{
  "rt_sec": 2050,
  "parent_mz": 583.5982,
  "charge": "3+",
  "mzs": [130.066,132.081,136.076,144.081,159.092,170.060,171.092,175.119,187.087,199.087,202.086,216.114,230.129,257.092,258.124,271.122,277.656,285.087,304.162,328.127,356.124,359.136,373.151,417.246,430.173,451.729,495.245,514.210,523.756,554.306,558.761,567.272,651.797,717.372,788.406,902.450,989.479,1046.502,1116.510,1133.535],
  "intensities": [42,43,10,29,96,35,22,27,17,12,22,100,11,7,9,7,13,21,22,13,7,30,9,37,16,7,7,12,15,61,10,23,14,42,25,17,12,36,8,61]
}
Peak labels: 175.119 is y1 +R, 304.162 is y2 +E, 417.246 is y3 +I, 554.306 is y4 +H, 277.656 is y4++, 717.372 is y5 +Y, 788.406 is y6 +A, 902.450 is y7 +N, 451.729 is y7++, 989.479 is y8 +S, 495.245 is y8++, 1046.502 is y9 +G, 523.756 is y9++, 1133.535 is y10 +S, 567.272 is y10++, 359.136 is b2 +WD(cam), 430.173 is b3 +A, 1116.510 is y10-NH3, 558.761 is y10-NH3++, 651.797 is y11-NH3++, 230.129 is int AW-CO, 258.124 is int AW, 136.076 is imm Y, 159.092 is imm W
Interpretation: WD(cam)AWSGSNAYHIER [tentative, 40%]; or (cam)-WDAWSGSNAYHIER [doubtful, 30%]; or something unlisted [doubtful, 30%]
The fragments leave the site open.
Observed mass: 1747.773 Da

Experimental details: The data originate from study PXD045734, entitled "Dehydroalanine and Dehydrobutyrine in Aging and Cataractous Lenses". The biological material was derived from Homo sapiens. Sample conditions: material: lens fiber cells; extract: urea-insoluble fraction. Protease: trypsin. The fragmentation method was HCD, and the measurements were made on Q Exactive.